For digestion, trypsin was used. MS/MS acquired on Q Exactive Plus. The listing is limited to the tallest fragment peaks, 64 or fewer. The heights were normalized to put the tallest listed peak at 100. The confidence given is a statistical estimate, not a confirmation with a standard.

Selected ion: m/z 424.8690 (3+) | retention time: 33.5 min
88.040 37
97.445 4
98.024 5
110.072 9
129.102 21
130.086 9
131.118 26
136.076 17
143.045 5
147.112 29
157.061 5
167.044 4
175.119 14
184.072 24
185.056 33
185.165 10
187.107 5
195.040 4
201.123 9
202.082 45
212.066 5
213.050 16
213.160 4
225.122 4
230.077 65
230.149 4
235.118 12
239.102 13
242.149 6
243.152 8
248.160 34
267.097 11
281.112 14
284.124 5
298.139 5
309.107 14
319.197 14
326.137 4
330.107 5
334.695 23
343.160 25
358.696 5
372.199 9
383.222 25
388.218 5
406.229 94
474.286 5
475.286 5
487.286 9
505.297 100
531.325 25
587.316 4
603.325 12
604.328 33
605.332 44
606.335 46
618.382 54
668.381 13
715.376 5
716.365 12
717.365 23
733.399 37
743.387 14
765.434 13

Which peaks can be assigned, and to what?
175.12: y1 +R, 531.33: y4 +DLK, 668.38: y5 +H, 334.70: y5^2, 765.43: y6 +P, 383.22: y6^2, 230.08: b2 +DN, 212.07: b2-H2O, 213.05: b2-NH3, 88.04: a1, 202.08: a2, 110.07: immonium H, 136.08: immonium Y

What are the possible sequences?
1) DNYDPHDLKR (probable, 95%)

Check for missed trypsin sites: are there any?
1, namely after K9.